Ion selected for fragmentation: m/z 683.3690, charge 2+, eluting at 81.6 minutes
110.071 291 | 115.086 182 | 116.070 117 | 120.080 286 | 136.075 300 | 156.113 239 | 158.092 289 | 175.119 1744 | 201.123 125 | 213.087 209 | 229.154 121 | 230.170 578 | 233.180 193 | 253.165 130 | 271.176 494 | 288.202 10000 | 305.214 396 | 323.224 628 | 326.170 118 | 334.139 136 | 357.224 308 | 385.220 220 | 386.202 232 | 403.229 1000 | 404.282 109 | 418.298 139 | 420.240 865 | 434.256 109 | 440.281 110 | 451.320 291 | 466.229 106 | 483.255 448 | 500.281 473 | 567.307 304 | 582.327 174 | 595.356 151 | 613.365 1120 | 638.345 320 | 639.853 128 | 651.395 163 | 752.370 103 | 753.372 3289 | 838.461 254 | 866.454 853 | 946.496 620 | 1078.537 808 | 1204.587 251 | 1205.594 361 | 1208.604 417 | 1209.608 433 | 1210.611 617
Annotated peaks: 175.12 y1, 288.20 y2, 403.23 y3, 500.28 y4, 613.37 y5, 946.50 y8, 420.24 b1, 567.31 b2, 638.35 b3, 753.37 b4, 866.45 b5, 1078.54 b7, 158.09 y1-NH3, 271.18 y2-NH3, 385.22 y3-H2O, 386.20 y3-NH3, 483.26 y4-NH3, 838.46 a5, 213.09 PN[Deamidated] internal, 326.17 DIP internal, 334.14 FAD internal, 120.08 imm. F, 305.21 cleaved tag
Match: [TMTpro]-DFADIPN[Deamidated]LR (almost certain)
Modified residues: a TMTpro tag on the N-terminus and deamidation on N7 | Elemental formula: C55[13C]7H97N13[15N]2O19 | Calculated mass: 1364.7261 Da | Bonds covered: 8 of 8 | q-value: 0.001 | Taxon: Homo sapiens | Order taken from the database: none

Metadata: Material from Homo sapiens was analysed. Proteins were digested with trypsin. Peptides were fragmented with HCD and the spectra were recorded on Orbitrap Exploris 480.